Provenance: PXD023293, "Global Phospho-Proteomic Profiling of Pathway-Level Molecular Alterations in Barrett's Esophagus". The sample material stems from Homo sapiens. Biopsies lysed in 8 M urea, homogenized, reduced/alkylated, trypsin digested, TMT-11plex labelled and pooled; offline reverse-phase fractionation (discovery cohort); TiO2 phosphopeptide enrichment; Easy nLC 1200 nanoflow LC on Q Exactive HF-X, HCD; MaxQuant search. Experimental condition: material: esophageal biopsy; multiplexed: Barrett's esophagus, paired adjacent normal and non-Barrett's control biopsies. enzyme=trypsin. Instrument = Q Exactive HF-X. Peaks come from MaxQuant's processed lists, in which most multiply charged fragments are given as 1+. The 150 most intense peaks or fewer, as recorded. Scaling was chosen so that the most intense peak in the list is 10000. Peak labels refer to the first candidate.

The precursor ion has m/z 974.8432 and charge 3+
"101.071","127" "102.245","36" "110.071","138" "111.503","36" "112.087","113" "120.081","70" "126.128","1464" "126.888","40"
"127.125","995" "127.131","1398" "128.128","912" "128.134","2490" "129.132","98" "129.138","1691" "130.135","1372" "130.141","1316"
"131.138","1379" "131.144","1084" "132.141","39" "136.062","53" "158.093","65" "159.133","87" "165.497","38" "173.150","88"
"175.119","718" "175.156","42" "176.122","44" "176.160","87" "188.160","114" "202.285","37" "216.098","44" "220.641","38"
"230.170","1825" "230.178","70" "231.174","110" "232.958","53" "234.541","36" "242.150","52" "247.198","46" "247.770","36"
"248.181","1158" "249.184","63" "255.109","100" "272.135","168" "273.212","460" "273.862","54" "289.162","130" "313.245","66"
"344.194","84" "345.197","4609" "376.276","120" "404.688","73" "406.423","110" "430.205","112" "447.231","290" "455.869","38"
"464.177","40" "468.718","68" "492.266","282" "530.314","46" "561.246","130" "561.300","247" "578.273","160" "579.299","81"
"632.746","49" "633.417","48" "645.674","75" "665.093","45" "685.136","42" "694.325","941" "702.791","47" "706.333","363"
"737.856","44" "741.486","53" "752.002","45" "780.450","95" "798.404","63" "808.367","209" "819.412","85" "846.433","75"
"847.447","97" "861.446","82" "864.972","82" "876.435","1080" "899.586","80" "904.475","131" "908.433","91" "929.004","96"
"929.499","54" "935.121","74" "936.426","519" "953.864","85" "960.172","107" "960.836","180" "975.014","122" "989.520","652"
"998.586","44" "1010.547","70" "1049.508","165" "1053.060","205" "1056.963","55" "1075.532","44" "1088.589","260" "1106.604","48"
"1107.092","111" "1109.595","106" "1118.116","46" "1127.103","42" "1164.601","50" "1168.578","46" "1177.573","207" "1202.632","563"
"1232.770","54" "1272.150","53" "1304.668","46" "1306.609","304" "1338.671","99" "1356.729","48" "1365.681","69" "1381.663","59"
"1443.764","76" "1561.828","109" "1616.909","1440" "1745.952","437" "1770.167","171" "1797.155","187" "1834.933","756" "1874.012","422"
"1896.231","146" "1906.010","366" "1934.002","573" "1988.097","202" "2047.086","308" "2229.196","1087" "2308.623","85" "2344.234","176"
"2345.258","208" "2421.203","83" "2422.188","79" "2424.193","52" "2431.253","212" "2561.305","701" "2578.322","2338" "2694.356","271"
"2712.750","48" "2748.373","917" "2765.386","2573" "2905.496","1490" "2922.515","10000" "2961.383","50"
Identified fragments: 101.071 [immonium Q], 112.087 [immonium R-NH3], 120.081 [immonium F], 126.128 [reporter ion], 127.125 [reporter ion], 127.131 [reporter ion], 128.128 [reporter ion], 128.134 [reporter ion], 129.132 [reporter ion], 129.138 [reporter ion], 130.135 [reporter ion], 130.141 [reporter ion], 131.138 [reporter ion], 131.144 [reporter ion], 132.141 [reporter ion M+1], 158.093 [y1-NH3], 175.119 [y1], 176.122 [y1 M+1], 216.098 [TN internal], 230.170 [tag ion], 231.174 [tag ion M+1], 242.150 [QL internal], 272.135 [y2-NH3], 289.162 [y2], 345.197 [b1], 430.205 [y4-NH3], 447.231 [y4], 464.177 [FSDN internal], 492.266 [b2], 561.246 [y5-NH3], 578.273 [y5], 579.299 [b3], 694.325 [b4], 706.333 [y6], 780.450 [y12++], 808.367 [b5], 819.412 [y7], 864.972 [y14-NH3++], 876.435 [y8], 908.433 [a6], 929.004 [y15-NH3++], 929.499 [y15-NH3++ M+1], 936.426 [b6], 989.520 [y9], 1049.508 [b7], 1088.589 [y10], 1177.573 [b8], 1202.632 [y11], 1306.609 [b9], 1616.909 [y13], 1745.952 [y14], 1834.933 [b12], 1874.012 [y15], 1906.010 [a13], 1934.002 [b13], 2047.086 [b14], 2229.196 [y18], 2344.234 [y19], 2431.253 [y20], 2561.305 [y21-NH3], 2578.322 [y21], 2922.515 [prec]
Top hit: [+229.1629]-N[+0.9840]FSDNQLQEGK[+229.1629]NVIGLQMGTNR
Match confidence: 99%
Lower-ranked matches: n/a
Calculated mass: 2921.5071 Da; Intensity explained: 78%; Bonds covered: 20 of 21; Measured neutral mass: 2921.508 Da